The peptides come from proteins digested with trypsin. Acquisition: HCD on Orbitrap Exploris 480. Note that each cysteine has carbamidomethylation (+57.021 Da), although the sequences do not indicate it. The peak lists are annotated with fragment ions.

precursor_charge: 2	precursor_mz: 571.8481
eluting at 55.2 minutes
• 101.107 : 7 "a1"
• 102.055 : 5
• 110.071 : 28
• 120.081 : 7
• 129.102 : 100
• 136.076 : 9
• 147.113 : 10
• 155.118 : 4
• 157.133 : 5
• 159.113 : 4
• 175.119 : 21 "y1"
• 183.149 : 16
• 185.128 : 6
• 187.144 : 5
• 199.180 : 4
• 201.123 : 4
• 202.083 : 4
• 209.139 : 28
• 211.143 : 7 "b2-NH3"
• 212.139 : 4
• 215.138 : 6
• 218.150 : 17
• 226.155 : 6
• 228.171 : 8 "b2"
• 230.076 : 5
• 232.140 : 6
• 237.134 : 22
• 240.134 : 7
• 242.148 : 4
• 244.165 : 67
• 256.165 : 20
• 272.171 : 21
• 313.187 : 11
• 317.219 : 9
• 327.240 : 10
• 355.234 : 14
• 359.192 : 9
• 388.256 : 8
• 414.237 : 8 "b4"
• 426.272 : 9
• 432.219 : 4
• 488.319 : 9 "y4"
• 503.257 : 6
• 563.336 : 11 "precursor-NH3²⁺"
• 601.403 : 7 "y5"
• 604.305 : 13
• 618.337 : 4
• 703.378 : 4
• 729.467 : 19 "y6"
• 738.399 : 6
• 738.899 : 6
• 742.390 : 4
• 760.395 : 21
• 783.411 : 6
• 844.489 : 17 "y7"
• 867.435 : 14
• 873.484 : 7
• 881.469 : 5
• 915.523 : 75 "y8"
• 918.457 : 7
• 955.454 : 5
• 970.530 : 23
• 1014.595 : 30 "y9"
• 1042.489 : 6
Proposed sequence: KVADQITVLR, near certain
Mods: none | Chemical formula: C50H91N15O15 | Monoisotopic mass: 1141.6819 Da | Precursor mass error: -0.2 ppm | Bonds covered: 7 of 9 | Observed mass: 1141.682 Da | Residues whose order the peaks leave open: T7-L9
Another precursor seems to contribute: HVFTEKPLGVTAAEGR (3+), giving 232.140 [y2]; 237.134 [b2]; 432.219 [y4]; 503.257 [y5]; 604.305 [y6]; 703.378 [y7]; 742.390 [b6]; 760.395 [y8]; 873.484 [y9]; 970.530 [y10]